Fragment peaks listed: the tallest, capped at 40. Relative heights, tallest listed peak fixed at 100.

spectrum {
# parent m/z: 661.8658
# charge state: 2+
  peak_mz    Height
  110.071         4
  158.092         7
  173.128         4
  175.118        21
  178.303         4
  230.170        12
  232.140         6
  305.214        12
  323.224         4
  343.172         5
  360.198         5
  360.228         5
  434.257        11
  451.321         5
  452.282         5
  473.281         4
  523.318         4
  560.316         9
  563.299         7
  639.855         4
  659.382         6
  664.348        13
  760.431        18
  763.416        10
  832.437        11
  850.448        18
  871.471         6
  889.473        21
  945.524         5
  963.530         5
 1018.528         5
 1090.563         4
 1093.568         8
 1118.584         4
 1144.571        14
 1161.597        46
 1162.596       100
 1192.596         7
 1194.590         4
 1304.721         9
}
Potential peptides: {"(tmtpro)-EETVSLQGR": "99%"}
Mods: a TMTpro tag on the N-terminus; Formula: C49[13C]7H96N14[15N]2O20; Backbone bonds with an ion: 8 of 8; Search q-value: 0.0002
Fragment annotation: 175.12: y1; 232.14: y2; 360.20: y3; 473.28: y4; 560.32: y5; 659.38: y6; 760.43: y7; 889.47: y8; 434.26: b1; 563.30: b2; 664.35: b3; 763.42: b4; 850.45: b5; 963.53: b6; 158.09: y1-NH3; 343.17: y3-NH3; 832.44: b5-H2O; 945.52: b6-H2O; 305.21: cleaved tag

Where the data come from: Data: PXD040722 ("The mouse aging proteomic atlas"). The sample was prepared from Mus musculus. Sample details: strain: C57BL/6J; genotype: wild type; mixed in run: ages 6, 15, 24 and 30 months. The peptides result from digestion with trypsin. MS used: Orbitrap Fusion Lumos.